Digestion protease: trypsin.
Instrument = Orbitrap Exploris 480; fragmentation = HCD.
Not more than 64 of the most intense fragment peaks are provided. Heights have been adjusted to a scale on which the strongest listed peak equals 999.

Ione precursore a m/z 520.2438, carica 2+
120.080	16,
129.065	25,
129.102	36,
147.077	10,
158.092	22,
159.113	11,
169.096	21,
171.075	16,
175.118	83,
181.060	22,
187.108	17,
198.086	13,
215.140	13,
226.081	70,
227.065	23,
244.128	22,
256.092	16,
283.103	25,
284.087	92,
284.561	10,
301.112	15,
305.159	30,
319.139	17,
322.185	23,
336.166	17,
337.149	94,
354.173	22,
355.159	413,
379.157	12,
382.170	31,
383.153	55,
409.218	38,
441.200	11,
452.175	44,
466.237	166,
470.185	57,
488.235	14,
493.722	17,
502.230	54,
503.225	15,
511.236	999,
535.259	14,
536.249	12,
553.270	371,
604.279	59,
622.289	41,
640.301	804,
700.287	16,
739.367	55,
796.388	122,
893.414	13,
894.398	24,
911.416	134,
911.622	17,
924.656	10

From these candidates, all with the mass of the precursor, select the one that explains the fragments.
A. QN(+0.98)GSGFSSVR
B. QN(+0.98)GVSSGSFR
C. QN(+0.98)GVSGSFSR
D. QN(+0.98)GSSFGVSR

B, that is, QN(+0.98)GVSSGSFR.

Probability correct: 0.99
Peak labels: 511.236 is parent-18^2; 640.301 is y_6; 553.270 is y_5; 466.237 is y_4; 911.416 is y_9; 796.388 is y_8; 284.087 is b_3-17; 175.118 is y_1; 226.081 is b_2-18; 470.185 is b_5-17; 383.153 is b_4-17; 739.367 is y_7; 622.289 is y_6-18; 409.218 is y_3; 382.170 is b_4-18; 305.159 is y_2-17; 283.103 is b_3-18; 322.185 is y_2; 227.065 is b_2-17; 244.128 is GVS internal; 158.092 is y_1-17; 169.096 is VS-18 internal; 187.108 is VS internal; 700.287 is b_8-18; 120.080 is immonium F; 301.112 is b_3; 535.259 is y_5-18; 379.157 is SGSF internal; 159.113 is VS-28 internal